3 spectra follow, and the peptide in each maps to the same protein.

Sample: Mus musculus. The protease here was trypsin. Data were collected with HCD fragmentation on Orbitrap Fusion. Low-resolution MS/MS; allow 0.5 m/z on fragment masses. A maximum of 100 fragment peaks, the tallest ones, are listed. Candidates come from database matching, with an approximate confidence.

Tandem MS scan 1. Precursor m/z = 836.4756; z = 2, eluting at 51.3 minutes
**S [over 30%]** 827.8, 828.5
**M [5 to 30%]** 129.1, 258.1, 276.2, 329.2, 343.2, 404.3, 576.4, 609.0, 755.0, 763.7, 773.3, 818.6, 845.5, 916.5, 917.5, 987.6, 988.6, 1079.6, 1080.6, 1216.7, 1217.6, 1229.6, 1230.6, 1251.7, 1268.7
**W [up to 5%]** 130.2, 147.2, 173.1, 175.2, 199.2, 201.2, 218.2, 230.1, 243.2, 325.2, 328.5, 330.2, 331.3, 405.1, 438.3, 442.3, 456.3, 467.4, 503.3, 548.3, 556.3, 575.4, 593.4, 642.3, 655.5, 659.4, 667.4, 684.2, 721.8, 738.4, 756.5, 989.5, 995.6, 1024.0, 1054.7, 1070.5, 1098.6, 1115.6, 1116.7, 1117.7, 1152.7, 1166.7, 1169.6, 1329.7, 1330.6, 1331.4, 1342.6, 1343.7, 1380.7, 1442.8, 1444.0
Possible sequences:
1. QTLLHYISNVVKEK [0.99]
Interpreted peaks: [(129.1, "y1-H2O"), (147.2, "y1"), (230.1, "b2"), (258.1, "y2-H2O"), (276.2, "y2"), (325.2, "b3-H2O"), (343.2, "b3"), (404.3, "y3"), (438.3, "b4-H2O"), (456.3, "b4"), (503.3, "y4"), (575.4, "b5-H2O"), (593.4, "b5"), (609.0, "y10 2+"), (738.4, "b6-H2O"), (756.5, "b6"), (827.8, "parent-H2O 2+"), (916.5, "y8"), (917.5, "y8 13C"), (1070.5, "b9"), (1079.6, "y9"), (1080.6, "y9 13C"), (1152.7, "b10-NH3"), (1169.6, "b10"), (1216.7, "y10"), (1217.6, "y10 13C"), (1251.7, "b11-NH3"), (1268.7, "b11"), (1329.7, "y11"), (1442.8, "y12"), (1444.0, "y12 13C")]

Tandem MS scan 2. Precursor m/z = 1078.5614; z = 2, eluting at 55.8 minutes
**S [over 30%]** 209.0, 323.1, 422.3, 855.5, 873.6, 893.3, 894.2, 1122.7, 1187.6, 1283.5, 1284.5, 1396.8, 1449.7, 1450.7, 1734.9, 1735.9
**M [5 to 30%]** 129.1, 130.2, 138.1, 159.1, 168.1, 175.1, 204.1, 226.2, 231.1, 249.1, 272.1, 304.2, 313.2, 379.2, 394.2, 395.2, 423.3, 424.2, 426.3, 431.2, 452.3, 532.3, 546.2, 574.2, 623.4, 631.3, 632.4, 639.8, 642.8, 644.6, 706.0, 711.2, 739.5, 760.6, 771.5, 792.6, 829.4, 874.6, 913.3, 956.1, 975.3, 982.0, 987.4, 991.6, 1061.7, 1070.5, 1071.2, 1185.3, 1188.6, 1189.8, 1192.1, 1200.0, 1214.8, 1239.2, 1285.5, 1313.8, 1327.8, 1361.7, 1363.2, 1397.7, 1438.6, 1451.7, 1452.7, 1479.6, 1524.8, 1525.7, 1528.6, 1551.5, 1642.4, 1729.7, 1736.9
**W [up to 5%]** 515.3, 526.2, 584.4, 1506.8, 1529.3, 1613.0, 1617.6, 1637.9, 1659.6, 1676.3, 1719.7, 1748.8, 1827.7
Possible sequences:
1. AHNVPLKLPMPEPGELEER [0.99]
Interpreted peaks: [(175.1, "y1"), (209.0, "b2"), (304.2, "y2"), (323.1, "b3"), (394.2, "a4"), (422.3, "b4"), (423.3, "b4 13C"), (546.2, "y4"), (632.4, "b6"), (829.4, "y7"), (855.5, "b8-H2O"), (873.6, "b8"), (874.6, "b8 13C"), (991.6, "b18 2+"), (1283.5, "y11"), (1284.5, "y11 13C"), (1327.8, "b12"), (1396.8, "y12"), (1397.7, "y12 13C"), (1506.8, "y13-H2O"), (1524.8, "y13"), (1525.7, "y13 13C"), (1637.9, "y14"), (1734.9, "y15"), (1735.9, "y15 13C")]

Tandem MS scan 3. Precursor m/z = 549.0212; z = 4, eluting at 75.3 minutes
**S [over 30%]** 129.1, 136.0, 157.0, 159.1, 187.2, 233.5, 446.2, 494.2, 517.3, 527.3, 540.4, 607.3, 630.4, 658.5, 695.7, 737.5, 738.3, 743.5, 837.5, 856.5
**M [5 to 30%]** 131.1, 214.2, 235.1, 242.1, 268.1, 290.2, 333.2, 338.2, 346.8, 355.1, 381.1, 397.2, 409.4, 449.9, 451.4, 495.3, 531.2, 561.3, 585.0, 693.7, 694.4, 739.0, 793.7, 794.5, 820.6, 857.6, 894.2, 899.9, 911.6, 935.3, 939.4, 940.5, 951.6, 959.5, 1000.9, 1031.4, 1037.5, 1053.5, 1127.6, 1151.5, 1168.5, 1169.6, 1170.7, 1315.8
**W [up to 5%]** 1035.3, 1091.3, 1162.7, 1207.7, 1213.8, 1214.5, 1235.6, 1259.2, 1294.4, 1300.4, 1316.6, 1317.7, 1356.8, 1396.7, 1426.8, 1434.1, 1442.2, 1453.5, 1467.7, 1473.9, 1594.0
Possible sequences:
1. GGHEIILSAFDNFKEVCGEK [0.99]
Interpreted peaks: [(129.1, "y1-H2O"), (268.1, "y5 2+"), (333.2, "y3"), (381.1, "b4"), (494.2, "b5"), (527.3, "y9 2+"), (585.0, "y10 2+"), (607.3, "b6"), (658.5, "y11 2+"), (693.7, "y12 2+ or y18 3+"), (737.5, "y13 2+"), (793.7, "y14 2+"), (939.4, "y8"), (959.5, "b18 2+"), (1053.5, "y9"), (1151.5, "y10-NH3"), (1168.5, "y10"), (1169.6, "y10 13C"), (1315.8, "y11"), (1316.6, "y11 13C")]

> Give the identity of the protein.
Formin-like protein 2 (Fmnl2, A2APV2).

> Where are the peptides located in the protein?
AHNVPLKLPMPEPGELEER (16-34), GGHEIILSAFDNFKEVCGEK (278-297), QTLLHYISNVVKEK (860-873).

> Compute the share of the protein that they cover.
53 of 1086 residues; coverage 5%.